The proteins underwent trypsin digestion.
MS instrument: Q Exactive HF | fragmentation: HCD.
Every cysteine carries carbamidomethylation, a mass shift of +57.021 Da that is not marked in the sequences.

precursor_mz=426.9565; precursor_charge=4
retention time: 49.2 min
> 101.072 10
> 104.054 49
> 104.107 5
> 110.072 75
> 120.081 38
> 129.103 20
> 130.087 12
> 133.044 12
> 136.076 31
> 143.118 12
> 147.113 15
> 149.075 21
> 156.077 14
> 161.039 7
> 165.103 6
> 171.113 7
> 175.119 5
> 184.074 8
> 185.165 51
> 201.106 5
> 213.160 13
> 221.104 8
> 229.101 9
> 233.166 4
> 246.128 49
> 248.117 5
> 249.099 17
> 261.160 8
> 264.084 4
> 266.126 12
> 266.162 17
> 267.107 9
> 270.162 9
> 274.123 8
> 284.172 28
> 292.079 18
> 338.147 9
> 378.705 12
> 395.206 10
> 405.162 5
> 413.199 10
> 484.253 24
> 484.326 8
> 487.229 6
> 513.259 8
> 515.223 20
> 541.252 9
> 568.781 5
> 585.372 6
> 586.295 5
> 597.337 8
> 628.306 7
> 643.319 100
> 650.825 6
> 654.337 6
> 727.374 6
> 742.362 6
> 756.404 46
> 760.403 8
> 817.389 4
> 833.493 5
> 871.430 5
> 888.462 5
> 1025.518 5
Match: MCIFQHQYLAEHK [70%] or MCLFQHQYLAEHK [30%]
Precursor neutral mass: 1703.797 Da
Assignments (best match): {"101.072": "Q immonium", "104.054": "M immonium", "110.072": "H immonium", "120.081": "F immonium", "129.103": "y1-H2O", "130.087": "y1-NH3", "133.044": "C(cam) immonium", "136.076": "Y immonium", "147.113": "y1", "264.084": "a2", "266.162": "y2-H2O", "284.172": "y2", "292.079": "b2", "338.147": "internal-AEH", "395.206": "y3-H2O", "405.162": "b3", "484.253": "y4", "513.259": "y8(2+)", "541.252": "internal-FQHQ", "568.781": "y9-NH3(2+)", "597.337": "y5", "650.825": "y10(2+)", "760.403": "y6", "871.430": "y7-NH3", "888.462": "y7", "1025.518": "y8"}